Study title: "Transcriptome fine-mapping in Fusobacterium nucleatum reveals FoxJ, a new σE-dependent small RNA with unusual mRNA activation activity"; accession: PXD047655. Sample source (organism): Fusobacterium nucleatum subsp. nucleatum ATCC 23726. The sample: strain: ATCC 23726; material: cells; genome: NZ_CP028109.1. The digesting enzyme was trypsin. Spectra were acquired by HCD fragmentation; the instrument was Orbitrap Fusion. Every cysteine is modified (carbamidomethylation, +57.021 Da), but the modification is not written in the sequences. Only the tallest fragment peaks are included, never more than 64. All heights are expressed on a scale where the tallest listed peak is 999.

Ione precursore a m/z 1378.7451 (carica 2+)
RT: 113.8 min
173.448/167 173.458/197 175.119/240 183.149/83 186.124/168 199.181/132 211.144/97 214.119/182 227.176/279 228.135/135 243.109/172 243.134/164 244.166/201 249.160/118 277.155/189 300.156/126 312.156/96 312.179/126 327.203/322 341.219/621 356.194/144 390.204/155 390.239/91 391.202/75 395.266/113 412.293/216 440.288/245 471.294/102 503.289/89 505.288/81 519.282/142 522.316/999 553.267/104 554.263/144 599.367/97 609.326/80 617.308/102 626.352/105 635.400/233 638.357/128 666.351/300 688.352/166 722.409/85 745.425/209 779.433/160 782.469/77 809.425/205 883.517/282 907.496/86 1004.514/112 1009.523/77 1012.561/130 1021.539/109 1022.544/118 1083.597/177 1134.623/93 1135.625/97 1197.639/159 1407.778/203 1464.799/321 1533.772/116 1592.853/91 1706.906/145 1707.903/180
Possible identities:
* ILNVLGEPVDNQGPLNAETFLPIHR 0.50
* ILNVLGEPVDNQGPINAETFLPIHR 0.50
Annotation, assuming the first:
173.448/167 [?] 173.458/197 [?] 175.119/240 [y1] 183.149/83 [int PL-CO] 186.124/168 [int NV-CO] 199.181/132 [a2] 211.144/97 [int PL] 214.119/182 [int NV] 227.176/279 [b2] 228.135/135 [int LN] 243.109/172 [int NQ] 243.134/164 [?] 244.166/201 [?] 249.160/118 [?] 277.155/189 [?] 300.156/126 [int LGE] 312.156/96 [int PVD] 312.179/126 [y2] 327.203/322 [int LNV] 341.219/621 [b3] 356.194/144 [?] 390.204/155 [?] 390.239/91 [?] 391.202/75 [?] 395.266/113 [?] 412.293/216 [a4] 440.288/245 [b4] 471.294/102 [int FLPI] 503.289/89 [?] 505.288/81 [y4-NH3] 519.282/142 [?] 522.316/999 [y4] 553.267/104 [?] 554.263/144 [?] 599.367/97 [?] 609.326/80 [?] 617.308/102 [?] 626.352/105 [?] 635.400/233 [y5] 638.357/128 [?] 666.351/300 [?] 688.352/166 [?] 722.409/85 [b7-NH3] 745.425/209 [?] 779.433/160 [?] 782.469/77 [y6] 809.425/205 [?] 883.517/282 [y7] 907.496/86 [?] 1004.514/112 [?] 1009.523/77 [y18++] 1012.561/130 [y8] 1021.539/109 [?] 1022.544/118 [?] 1083.597/177 [y9] 1134.623/93 [?] 1135.625/97 [?] 1197.639/159 [y10] 1407.778/203 [y12] 1464.799/321 [y13] 1533.772/116 [?] 1592.853/91 [y14] 1706.906/145 [y15] 1707.903/180 [y15 isotope]